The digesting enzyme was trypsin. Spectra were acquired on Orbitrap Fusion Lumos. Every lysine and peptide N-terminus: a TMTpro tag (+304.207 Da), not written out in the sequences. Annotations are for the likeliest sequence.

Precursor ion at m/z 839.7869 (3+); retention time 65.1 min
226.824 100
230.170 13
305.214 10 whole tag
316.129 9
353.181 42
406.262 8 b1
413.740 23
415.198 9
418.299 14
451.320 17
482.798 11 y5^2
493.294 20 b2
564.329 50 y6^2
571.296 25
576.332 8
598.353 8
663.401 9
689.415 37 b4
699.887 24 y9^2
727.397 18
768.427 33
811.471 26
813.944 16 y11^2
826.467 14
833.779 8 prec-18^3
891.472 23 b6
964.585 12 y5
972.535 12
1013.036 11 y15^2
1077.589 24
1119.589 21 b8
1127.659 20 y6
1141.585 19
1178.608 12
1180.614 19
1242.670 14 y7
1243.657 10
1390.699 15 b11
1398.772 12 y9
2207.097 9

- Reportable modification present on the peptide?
  None.

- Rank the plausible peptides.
  TSPVSDLDGVDYPKPYR 99%

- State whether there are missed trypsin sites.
  None.